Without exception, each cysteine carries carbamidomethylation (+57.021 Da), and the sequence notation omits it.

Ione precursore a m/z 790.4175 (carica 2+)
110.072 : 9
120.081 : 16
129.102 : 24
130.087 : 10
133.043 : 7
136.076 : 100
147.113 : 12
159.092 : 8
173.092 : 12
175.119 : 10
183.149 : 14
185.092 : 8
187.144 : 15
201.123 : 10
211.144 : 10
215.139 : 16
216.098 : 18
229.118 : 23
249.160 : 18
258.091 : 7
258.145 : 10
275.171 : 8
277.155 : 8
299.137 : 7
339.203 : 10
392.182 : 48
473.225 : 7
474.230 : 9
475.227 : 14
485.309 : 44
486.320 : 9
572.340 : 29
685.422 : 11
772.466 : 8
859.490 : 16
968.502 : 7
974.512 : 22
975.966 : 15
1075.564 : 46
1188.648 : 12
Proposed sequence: LDYLTDSSISPLQK
Certainty: 99%
Formula: C70H114N16O25; Theoretical neutral mass: 1578.8141 Da; Error: +4.0 ppm; Explained intensity: 76%; Backbone bonds with an ion: 10 of 13; From protein: Peptidase M16 C-terminal domain-containing protein (NEMVEDRAFT_v1g246739, A7SQB7); Position in protein: 334-347; Species: Nematostella vectensis; Order taken from the database: L1-D2, P11-L12
Fragment assignments: 147.113 is y1; 275.171 is y2; 485.309 is y4; 572.340 is y5; 685.422 is y6; 859.490 is y8; 974.512 is y9; 1075.564 is y10; 1188.648 is y11; 229.118 is b2; 392.182 is b3; 129.102 is y1-H2O; 130.087 is y1-NH3; 258.145 is y2-NH3; 201.123 is a2; 183.149 is int. PL-CO; 185.092 is int. SP; 187.144 is int. LT-CO; 211.144 is int. PL; 215.139 is int. LT; 249.160 is int. YL-CO; 277.155 is int. YL; 339.203 is int. PLQ; 136.076 is immonium Y

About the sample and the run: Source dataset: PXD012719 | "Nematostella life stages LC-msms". Sample organism: Nematostella vectensis. The enzyme used for digestion was trypsin. MS instrument: Q Exactive | fragmentation: HCD.